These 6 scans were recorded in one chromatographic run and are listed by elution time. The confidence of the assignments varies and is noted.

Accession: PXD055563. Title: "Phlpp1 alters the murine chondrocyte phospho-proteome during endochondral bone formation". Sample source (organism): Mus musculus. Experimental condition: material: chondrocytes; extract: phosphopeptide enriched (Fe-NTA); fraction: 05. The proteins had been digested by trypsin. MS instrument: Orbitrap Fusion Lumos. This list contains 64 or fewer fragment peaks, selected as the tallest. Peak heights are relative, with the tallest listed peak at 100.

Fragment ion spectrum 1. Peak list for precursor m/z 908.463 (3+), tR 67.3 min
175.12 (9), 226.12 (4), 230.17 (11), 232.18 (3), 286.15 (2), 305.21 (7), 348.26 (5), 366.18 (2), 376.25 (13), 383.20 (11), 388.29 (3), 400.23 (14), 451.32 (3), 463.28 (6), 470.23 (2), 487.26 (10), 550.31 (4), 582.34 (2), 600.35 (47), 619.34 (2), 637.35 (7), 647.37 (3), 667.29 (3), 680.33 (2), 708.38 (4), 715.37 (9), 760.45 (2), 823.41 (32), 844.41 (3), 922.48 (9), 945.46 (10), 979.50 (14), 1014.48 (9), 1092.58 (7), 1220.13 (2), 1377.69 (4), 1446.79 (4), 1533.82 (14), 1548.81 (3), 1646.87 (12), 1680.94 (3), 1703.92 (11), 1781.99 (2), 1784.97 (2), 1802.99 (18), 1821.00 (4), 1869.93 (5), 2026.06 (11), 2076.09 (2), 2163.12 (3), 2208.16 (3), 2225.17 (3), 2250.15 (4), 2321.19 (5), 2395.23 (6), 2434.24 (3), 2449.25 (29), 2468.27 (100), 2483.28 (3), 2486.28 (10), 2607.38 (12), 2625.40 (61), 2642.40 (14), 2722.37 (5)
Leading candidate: [TMTpro]-ASSSADVGISK[TMTpro]S[Phospho]TEDLSPQR
Posterior probability: 0.95
Fragment assignments:
175.12 9 y1+
226.12 4 int. PQ
230.17 11 unknown
232.18 3 unknown
286.15 2 y2-NH3+
305.21 7 intact tag
348.26 5 a1+
366.18 2 unknown
376.25 13 b1+
383.20 11 y3-NH3+
388.29 3 unknown
400.23 14 y3+
451.32 3 unknown
463.28 6 b2+
470.23 2 y4-NH3+
487.26 10 y4+
550.31 4 b3+
582.34 2 y5-H2O+
600.35 47 y5+
619.34 2 b4-H2O+
637.35 7 b4+
647.37 3 unknown
667.29 3 unknown
680.33 2 unknown
708.38 4 b5+
715.37 9 y6+
760.45 2 unknown
823.41 32 b6+
844.41 3 y7+
922.48 9 b7+
945.46 10 y8+
979.50 14 b8+
1014.48 9 y9-H3PO4+
1092.58 7 b9+
1220.13 2 unknown
1377.69 4 unknown
1446.79 4 y10-H3PO4+
1533.82 14 y11-H3PO4+
1548.81 3 unknown
1646.87 12 unknown
1680.94 3 b12-H3PO4+
1703.92 11 y13-H3PO4+
1781.99 2 b13-H3PO4+
1784.97 2 unknown
1802.99 18 y14-H3PO4+
1821.00 4 unknown
1869.93 5 unknown
2026.06 11 b15-H3PO4+
2076.09 2 y17-H3PO4+
2163.12 3 y18-H3PO4+
2208.16 3 unknown
2225.17 3 unknown
2250.15 4 y19-H3PO4+
2321.19 5 unknown
2395.23 6 unknown
2434.24 3 unknown
2449.25 29 unknown
2468.27 100 unknown
2483.28 3 unknown
2486.28 10 unknown
2607.38 12 unknown
2625.40 61 unknown
2642.40 14 unknown
2722.37 5 unknown

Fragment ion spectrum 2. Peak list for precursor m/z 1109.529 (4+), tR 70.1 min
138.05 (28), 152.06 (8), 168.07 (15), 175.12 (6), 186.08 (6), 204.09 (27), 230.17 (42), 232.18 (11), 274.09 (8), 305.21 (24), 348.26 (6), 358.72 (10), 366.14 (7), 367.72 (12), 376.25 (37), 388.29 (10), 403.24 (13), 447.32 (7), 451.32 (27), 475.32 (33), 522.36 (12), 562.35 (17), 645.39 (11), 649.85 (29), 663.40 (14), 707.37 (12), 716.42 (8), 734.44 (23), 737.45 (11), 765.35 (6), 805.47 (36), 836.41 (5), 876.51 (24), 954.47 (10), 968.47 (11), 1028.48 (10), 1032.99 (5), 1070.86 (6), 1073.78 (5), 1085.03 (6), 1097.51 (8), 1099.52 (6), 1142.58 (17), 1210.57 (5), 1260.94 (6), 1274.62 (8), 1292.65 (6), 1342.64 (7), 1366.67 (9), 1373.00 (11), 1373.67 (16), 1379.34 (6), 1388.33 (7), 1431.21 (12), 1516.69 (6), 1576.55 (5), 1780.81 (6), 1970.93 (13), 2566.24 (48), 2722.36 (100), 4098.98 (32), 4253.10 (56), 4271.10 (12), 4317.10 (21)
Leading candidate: [TMTpro]-AVSTAAAM[Oxidation]SSSSSSS[Phospho]PK[TMTpro]EETYEEDREFESQAK[TMTpro]
Posterior probability: 0.35
Competing matches: [TMTpro]-AVSTAAAM[Oxidation]S[Phospho]SSSSSSPK[TMTpro]EETYEEDREFESQAK[TMTpro], 0.15; [TMTpro]-AVSTAAAM[Oxidation]SS[Phospho]SSSSSPK[TMTpro]EETYEEDREFESQAK[TMTpro], 0.10; [TMTpro]-AVSTAAAM[Oxidation]SSS[Phospho]SSSSPK[TMTpro]EETYEEDREFESQAK[TMTpro], 0.10
The site of the modification is ambiguous.
Fragment assignments (first sequence):
138.05 28 unknown
152.06 8 unknown
168.07 15 unknown
175.12 6 unknown
186.08 6 unknown
204.09 27 unknown
230.17 42 unknown
232.18 11 unknown
274.09 8 unknown
305.21 24 intact tag
348.26 6 a1+
358.72 10 unknown
366.14 7 unknown
367.72 12 unknown
376.25 37 b1+
388.29 10 unknown
403.24 13 unknown
447.32 7 a2+
451.32 27 y1+
475.32 33 b2+
522.36 12 y2+
562.35 17 b3+
645.39 11 b4-H2O+
649.85 29 y8++
663.40 14 b4+
707.37 12 y9++
716.42 8 b5-H2O+
734.44 23 b5+
737.45 11 y4+
765.35 6 unknown
805.47 36 b6+
836.41 5 y11++
876.51 24 b7+
954.47 10 unknown
968.47 11 y13++
1028.48 10 unknown
1032.99 5 y14++
1070.86 6 unknown
1073.78 5 unknown
1085.03 6 precursor-H3PO4++++
1097.51 8 y15++
1099.52 6 unknown
1142.58 17 unknown
1210.57 5 unknown
1260.94 6 unknown
1274.62 8 unknown
1292.65 6 unknown
1342.64 7 unknown
1366.67 9 unknown
1373.00 11 unknown
1373.67 16 unknown
1379.34 6 unknown
1388.33 7 unknown
1431.21 12 unknown
1516.69 6 unknown
1576.55 5 unknown
1780.81 6 unknown
1970.93 13 unknown
2566.24 48 unknown
2722.36 100 unknown
4098.98 32 unknown
4253.10 56 unknown
4271.10 12 unknown
4317.10 21 unknown

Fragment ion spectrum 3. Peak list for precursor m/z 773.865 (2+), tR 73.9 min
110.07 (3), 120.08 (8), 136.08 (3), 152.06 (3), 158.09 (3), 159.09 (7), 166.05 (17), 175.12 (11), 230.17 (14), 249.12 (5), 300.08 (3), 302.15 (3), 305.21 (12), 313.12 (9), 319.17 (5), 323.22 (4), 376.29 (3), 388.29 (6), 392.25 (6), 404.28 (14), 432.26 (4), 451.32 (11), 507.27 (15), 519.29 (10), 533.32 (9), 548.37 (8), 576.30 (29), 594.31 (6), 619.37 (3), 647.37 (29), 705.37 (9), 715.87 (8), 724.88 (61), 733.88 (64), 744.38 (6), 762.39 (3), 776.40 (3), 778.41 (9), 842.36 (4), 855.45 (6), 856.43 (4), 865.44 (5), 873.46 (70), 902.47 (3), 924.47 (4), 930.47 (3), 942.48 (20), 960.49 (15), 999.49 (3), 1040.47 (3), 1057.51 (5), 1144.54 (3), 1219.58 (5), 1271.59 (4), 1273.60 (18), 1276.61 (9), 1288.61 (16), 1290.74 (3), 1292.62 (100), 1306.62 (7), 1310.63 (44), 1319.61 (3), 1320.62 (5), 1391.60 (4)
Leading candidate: [TMTpro]-SDS[Phospho]PAWSLSGR
Posterior probability: 0.99
Fragment assignments:
110.07 3 unknown
120.08 8 unknown
136.08 3 unknown
152.06 3 unknown
158.09 3 y1-NH3+
159.09 7 immonium W
166.05 17 unknown
175.12 11 y1+
230.17 14 unknown
249.12 5 unknown
300.08 3 unknown
302.15 3 y3-NH3+
305.21 12 intact tag
313.12 9 unknown
319.17 5 y3+
323.22 4 unknown
376.29 3 unknown
388.29 6 unknown
392.25 6 b1+
404.28 14 unknown
432.26 4 y4+
451.32 11 unknown
507.27 15 b2+
519.29 10 y5+
533.32 9 unknown
548.37 8 unknown
576.30 29 b3-H3PO4+
594.31 6 unknown
619.37 3 unknown
647.37 29 unknown
705.37 9 y6+
715.87 8 unknown
724.88 61 precursor-H3PO4++
733.88 64 unknown
744.38 6 b5-H3PO4+
762.39 3 unknown
776.40 3 y7+
778.41 9 unknown
842.36 4 b5+
855.45 6 y8-H2O+
856.43 4 y8-NH3+
865.44 5 unknown
873.46 70 y8+
902.47 3 unknown
924.47 4 unknown
930.47 3 b6-H3PO4+
942.48 20 y9-H3PO4+
960.49 15 unknown
999.49 3 unknown
1040.47 3 unknown
1057.51 5 y10-H3PO4+
1144.54 3 unknown
1219.58 5 unknown
1271.59 4 unknown
1273.60 18 unknown
1276.61 9 unknown
1288.61 16 unknown
1290.74 3 unknown
1292.62 100 unknown
1306.62 7 unknown
1310.63 44 unknown
1319.61 3 unknown
1320.62 5 unknown
1391.60 4 unknown

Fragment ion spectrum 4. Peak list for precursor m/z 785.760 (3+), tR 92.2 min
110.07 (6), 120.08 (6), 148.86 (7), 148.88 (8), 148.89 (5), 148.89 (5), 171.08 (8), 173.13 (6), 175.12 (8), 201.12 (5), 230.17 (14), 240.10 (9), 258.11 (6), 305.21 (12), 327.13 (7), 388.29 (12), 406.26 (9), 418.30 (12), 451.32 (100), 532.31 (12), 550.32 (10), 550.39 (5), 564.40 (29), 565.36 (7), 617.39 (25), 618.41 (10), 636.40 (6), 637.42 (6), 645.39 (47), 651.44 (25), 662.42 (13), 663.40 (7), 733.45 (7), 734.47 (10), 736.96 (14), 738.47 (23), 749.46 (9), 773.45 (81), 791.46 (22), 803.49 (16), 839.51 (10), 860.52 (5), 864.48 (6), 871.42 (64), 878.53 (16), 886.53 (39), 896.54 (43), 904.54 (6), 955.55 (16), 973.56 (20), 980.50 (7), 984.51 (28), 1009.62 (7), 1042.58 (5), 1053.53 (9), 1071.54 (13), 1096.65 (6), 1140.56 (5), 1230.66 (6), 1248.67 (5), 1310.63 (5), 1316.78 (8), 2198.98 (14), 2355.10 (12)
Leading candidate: [TMTpro]-TGS[Phospho]LQLSSTSIGTSSLK[TMTpro]
Posterior probability: 0.98
Fragment assignments:
110.07 6 unknown
120.08 6 unknown
148.86 7 unknown
148.88 8 unknown
148.89 5 unknown
148.89 5 unknown
171.08 8 unknown
173.13 6 int. LS-CO
175.12 8 unknown
201.12 5 int. LS
230.17 14 unknown
240.10 9 unknown
258.11 6 unknown
305.21 12 intact tag
327.13 7 unknown
388.29 12 unknown
406.26 9 b1+
418.30 12 unknown
451.32 100 y1+
532.31 12 b3-H3PO4+
550.32 10 unknown
550.39 5 unknown
564.40 29 y2+
565.36 7 unknown
617.39 25 unknown
618.41 10 unknown
636.40 6 unknown
637.42 6 unknown
645.39 47 b4-H3PO4+
651.44 25 y3+
662.42 13 unknown
663.40 7 unknown
733.45 7 unknown
734.47 10 unknown
736.96 14 unknown
738.47 23 y4+
749.46 9 unknown
773.45 81 b5-H3PO4+
791.46 22 unknown
803.49 16 unknown
839.51 10 y5+
860.52 5 unknown
864.48 6 unknown
871.42 64 b5+
878.53 16 y6-H2O+
886.53 39 b6-H3PO4+
896.54 43 y6+
904.54 6 unknown
955.55 16 unknown
973.56 20 b7-H3PO4+
980.50 7 unknown
984.51 28 b6+
1009.62 7 y7+
1042.58 5 unknown
1053.53 9 b7-H2O+
1071.54 13 b7+
1096.65 6 y8+
1140.56 5 b8-H2O+
1230.66 6 unknown
1248.67 5 b10-H3PO4+
1310.63 5 unknown
1316.78 8 unknown
2198.98 14 unknown
2355.10 12 unknown

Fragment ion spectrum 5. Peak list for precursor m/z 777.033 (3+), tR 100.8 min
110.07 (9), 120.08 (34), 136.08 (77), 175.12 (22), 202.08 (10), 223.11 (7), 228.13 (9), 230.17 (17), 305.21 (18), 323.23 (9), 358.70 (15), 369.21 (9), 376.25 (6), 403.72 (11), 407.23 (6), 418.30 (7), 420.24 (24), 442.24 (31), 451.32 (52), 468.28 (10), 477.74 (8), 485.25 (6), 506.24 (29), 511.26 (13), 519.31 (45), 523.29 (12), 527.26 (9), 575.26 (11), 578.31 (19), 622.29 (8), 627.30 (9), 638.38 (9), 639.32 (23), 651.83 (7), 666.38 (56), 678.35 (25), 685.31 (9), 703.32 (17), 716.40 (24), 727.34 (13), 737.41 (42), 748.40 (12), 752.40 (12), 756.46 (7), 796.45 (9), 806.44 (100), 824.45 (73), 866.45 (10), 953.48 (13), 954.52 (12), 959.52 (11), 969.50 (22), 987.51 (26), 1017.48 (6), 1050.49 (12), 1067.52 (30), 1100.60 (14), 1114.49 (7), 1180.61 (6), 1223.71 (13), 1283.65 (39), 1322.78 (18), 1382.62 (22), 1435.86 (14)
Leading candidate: [TMTpro]-DVFASYLNSNIQS[Phospho]PSM[Oxidation]R
Posterior probability: 0.98
Fragment assignments:
110.07 9 unknown
120.08 34 immonium F
136.08 77 immonium Y
175.12 22 y1+
202.08 10 int. NS
223.11 7 unknown
228.13 9 int. LN
230.17 17 unknown
305.21 18 intact tag
323.23 9 unknown
358.70 15 unknown
369.21 9 unknown
376.25 6 unknown
403.72 11 unknown
407.23 6 unknown
418.30 7 unknown
420.24 24 b1+
442.24 31 y4-CH4SO+
451.32 52 unknown
468.28 10 unknown
477.74 8 unknown
485.25 6 unknown
506.24 29 y4+
511.26 13 unknown
519.31 45 b2+
523.29 12 unknown
527.26 9 unknown
575.26 11 y5-H3PO4+
578.31 19 unknown
622.29 8 unknown
627.30 9 unknown
638.38 9 a3+
639.32 23 unknown
651.83 7 unknown
666.38 56 b3+
678.35 25 unknown
685.31 9 unknown
703.32 17 y6-H3PO4+
716.40 24 unknown
727.34 13 unknown
737.41 42 b4+
748.40 12 unknown
752.40 12 unknown
756.46 7 unknown
796.45 9 a5+
806.44 100 b5-H2O+
824.45 73 b5+
866.45 10 unknown
953.48 13 unknown
954.52 12 unknown
959.52 11 a6+
969.50 22 b6-H2O+
987.51 26 b6+
1017.48 6 y9-H3PO4+
1050.49 12 unknown
1067.52 30 unknown
1100.60 14 b7+
1114.49 7 unknown
1180.61 6 unknown
1223.71 13 unknown
1283.65 39 b9-H2O+
1322.78 18 unknown
1382.62 22 unknown
1435.86 14 unknown

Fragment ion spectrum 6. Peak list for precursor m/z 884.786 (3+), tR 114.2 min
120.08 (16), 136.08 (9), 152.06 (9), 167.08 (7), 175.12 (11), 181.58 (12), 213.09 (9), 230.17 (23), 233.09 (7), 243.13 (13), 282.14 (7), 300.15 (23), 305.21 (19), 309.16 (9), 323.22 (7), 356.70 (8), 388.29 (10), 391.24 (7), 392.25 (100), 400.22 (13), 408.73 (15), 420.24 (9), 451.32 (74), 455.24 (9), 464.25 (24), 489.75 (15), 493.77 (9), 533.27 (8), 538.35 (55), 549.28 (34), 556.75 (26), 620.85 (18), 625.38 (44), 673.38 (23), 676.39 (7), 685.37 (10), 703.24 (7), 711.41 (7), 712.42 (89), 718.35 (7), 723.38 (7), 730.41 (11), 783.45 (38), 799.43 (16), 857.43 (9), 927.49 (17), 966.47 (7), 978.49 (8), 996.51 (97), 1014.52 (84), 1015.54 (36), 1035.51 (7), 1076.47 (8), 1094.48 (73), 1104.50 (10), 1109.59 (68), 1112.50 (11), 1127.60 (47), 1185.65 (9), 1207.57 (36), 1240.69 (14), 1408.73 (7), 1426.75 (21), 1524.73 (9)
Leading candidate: [TMTpro]-SPPSGS[Phospho]QSLLEGIMTASSSK[TMTpro]
Posterior probability: 0.98
Fragment assignments:
120.08 16 unknown
136.08 9 unknown
152.06 9 unknown
167.08 7 unknown
175.12 11 unknown
181.58 12 unknown
213.09 9 unknown
230.17 23 unknown
233.09 7 int. MT
243.13 13 int. LE
282.14 7 int. PPS
300.15 23 int. LEG
305.21 19 intact tag
309.16 9 unknown
323.22 7 unknown
356.70 8 unknown
388.29 10 unknown
391.24 7 unknown
392.25 100 b1+
400.22 13 unknown
408.73 15 unknown
420.24 9 unknown
451.32 74 y1+
455.24 9 unknown
464.25 24 unknown
489.75 15 unknown
493.77 9 unknown
533.27 8 unknown
538.35 55 y2+
549.28 34 unknown
556.75 26 unknown
620.85 18 unknown
625.38 44 y3+
673.38 23 b4+
676.39 7 unknown
685.37 10 unknown
703.24 7 unknown
711.41 7 unknown
712.42 89 y4+
718.35 7 unknown
723.38 7 unknown
730.41 11 b5+
783.45 38 y5+
799.43 16 b6-H3PO4+
857.43 9 unknown
927.49 17 b7-H3PO4+
966.47 7 unknown
978.49 8 unknown
996.51 97 unknown
1014.52 84 b8-H3PO4+
1015.54 36 y7+
1035.51 7 unknown
1076.47 8 unknown
1094.48 73 b8-H2O+
1104.50 10 unknown
1109.59 68 unknown
1112.50 11 b8+
1127.60 47 b9-H3PO4+
1185.65 9 y9+
1207.57 36 b9-H2O+
1240.69 14 b10-H3PO4+
1408.73 7 unknown
1426.75 21 b12-H3PO4+
1524.73 9 b12+